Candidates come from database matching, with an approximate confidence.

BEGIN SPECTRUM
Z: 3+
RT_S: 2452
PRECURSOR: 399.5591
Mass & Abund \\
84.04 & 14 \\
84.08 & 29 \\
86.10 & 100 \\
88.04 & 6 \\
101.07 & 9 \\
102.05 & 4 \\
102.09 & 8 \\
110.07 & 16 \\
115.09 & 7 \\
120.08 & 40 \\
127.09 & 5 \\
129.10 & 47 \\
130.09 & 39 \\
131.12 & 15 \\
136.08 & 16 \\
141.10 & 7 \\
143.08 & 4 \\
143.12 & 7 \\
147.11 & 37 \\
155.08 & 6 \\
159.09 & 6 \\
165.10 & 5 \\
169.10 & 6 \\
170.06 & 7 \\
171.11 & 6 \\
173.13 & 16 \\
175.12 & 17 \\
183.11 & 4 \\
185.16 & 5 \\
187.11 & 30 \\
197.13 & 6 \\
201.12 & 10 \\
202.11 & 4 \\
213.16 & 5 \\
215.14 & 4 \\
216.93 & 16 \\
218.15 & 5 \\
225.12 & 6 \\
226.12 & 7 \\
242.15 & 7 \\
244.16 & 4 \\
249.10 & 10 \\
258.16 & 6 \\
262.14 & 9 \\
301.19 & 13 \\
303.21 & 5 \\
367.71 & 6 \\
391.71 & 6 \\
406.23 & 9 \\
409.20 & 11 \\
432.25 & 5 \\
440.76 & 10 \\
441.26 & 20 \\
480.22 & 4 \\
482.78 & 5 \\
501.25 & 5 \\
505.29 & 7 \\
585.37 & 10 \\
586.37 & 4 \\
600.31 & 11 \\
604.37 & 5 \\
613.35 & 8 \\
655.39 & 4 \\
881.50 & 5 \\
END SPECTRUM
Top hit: DVQHIVVSTAK, probability 0.99
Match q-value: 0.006
Labelled peaks: 84.04 immonium Q-NH3 | 84.08 immonium K-NH3 | 86.10 immonium L/I | 88.04 a1 | 101.07 immonium Q | 110.07 immonium H | 129.10 y1-H2O | 130.09 y1-NH3 | 147.11 y1 | 187.11 a2 | 201.12 y2-NH3 | 218.15 y2 | 301.19 y3-H2O | 406.23 y4 | 480.22 b4 | 482.78 y9-H2O²⁺ | 505.29 y5 | 604.37 y6

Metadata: The enzyme used for digestion was trypsin. Peptides were fragmented with HCD and the spectra were recorded on Q Exactive HF-X.